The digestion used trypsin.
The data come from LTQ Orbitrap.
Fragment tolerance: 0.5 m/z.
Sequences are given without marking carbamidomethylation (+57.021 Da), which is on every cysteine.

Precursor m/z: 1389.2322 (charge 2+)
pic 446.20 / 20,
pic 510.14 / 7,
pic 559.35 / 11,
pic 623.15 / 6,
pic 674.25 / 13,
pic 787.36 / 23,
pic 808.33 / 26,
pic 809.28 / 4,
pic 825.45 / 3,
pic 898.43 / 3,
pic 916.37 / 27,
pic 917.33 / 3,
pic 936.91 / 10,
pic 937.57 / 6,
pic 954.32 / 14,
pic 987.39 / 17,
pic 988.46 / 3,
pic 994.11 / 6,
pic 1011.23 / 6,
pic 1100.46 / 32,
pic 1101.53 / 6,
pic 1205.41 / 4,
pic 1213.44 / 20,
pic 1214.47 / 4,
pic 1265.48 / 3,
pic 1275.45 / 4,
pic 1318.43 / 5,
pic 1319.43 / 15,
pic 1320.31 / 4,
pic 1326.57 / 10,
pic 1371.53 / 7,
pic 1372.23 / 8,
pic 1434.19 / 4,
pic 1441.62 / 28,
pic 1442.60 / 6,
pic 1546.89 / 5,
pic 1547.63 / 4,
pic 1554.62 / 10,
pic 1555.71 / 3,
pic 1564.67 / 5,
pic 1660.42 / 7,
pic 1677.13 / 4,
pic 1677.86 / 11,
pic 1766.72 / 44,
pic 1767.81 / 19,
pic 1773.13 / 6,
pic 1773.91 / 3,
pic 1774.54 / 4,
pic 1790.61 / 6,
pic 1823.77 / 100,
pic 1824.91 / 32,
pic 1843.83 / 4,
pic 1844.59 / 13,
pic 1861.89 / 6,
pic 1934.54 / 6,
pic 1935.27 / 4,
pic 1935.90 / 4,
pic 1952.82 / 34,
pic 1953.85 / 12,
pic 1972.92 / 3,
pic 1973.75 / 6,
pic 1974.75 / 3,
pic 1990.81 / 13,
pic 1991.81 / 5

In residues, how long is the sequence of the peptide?
26 residues in total.

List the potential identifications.
QVIDALNAEGPDIDIILAEIDLPMAK
How sure: very strong

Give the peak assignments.
y4 (446.20), b5-NH3 (510.14), y5 (559.35), b6-NH3 (623.15), y6 (674.25), y7 (787.36), b8-NH3 (808.33), b8-NH3 isotope (809.28), b8 (825.45), y8-H2O (898.43), y8 (916.37), y8 isotope (917.33), b9 (954.32), y9 (987.39), y9 isotope (988.46), b10 (1011.23), y10 (1100.46), y10 isotope (1101.53), b12-H2O (1205.41), y11 (1213.44), y11 isotope (1214.47), y24²⁺ (1275.45), b13-H2O (1318.43), b13-NH3 (1319.43), b13-NH3 isotope (1320.31), y12 (1326.57), y13 (1441.62), y13 isotope (1442.60), b15-NH3 (1547.63), y14 (1554.62), y14 isotope (1555.71), b15 (1564.67), b16 (1677.86), y16 (1766.72), y16 isotope (1767.81), b17 (1790.61), y17 (1823.77), y17 isotope (1824.91), b18-H2O (1843.83), b18 (1861.89), y18-NH3 (1935.90), y18 (1952.82), y18 isotope (1953.85), b19-H2O (1972.92), b19-NH3 (1973.75), b19-NH3 isotope (1974.75), b19 (1990.81), b19 isotope (1991.81)

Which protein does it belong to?
Two-component response regulator-like APRR1 (APRR1, Q9LKL2), residues 53 to 78 (other genes whose proteins hold it: 1).

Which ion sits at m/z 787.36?
m/z 787.36 is due to y7, that is, the last 7 residues (IDLPMAK), charge 1+.

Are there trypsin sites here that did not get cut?
No site was missed.

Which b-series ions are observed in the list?
b8, b9, b10, b15, b16, b17, b18 and b19.